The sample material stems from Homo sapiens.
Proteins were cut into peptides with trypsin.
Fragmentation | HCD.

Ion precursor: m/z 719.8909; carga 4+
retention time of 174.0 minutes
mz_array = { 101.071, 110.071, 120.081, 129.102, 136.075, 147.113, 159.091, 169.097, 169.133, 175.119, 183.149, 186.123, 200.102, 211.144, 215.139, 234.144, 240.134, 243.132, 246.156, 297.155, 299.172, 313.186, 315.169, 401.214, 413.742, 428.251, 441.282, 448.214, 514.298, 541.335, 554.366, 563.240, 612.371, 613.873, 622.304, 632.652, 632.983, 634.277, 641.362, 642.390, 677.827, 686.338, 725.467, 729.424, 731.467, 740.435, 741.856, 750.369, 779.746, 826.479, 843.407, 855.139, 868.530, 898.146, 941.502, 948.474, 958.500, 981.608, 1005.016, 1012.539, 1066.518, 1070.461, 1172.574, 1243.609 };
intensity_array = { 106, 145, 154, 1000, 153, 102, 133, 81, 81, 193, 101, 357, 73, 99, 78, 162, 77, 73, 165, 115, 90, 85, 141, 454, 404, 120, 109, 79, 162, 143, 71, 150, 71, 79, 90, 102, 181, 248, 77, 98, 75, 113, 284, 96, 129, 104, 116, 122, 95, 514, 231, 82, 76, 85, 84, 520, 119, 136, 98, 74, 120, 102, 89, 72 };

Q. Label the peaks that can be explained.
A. y1 (175.119); y3 (401.214); y4 (514.298); y5 (642.390); y6 (729.424); y7 (826.479); y7++ (413.742); y8 (941.502); y9 (1012.539); y10 (1172.574); y11 (1243.609); y11++ (622.304); y12++ (686.338); y13++ (750.369); y14++ (843.407); y16++ (948.474); y16+++ (632.652); y17++ (1005.016); b2 (186.123); b3 (315.169); b4 (428.251); b5 (541.335); b6 (612.371); b7 (740.435); b8 (868.530); b9 (981.608); y5-NH3++ (313.186); y12-NH3++ (677.827); y13-NH3++ (741.856); b2-NH3 (169.097); b3-H2O (297.155); int(LP-CO) (183.149); int(AQ) (200.102); int(LP) (211.144); int(EL-CO) (215.139); int(EL) (243.132); int(LAQK) (441.282); imm Q (101.071); imm W (159.091); y16+++ isotope (632.983)

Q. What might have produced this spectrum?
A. GKELLAQKLPLWQQAC(cam)ADPSKIPER, 99%
Apparently also in the isolation window: NALLSLAKGDRSEDFGVNEDLADSDAR (4+, m/z 720.35): y2 (246.156); b3 (299.172); y4 (448.214); y5 (563.240); y6 (634.277)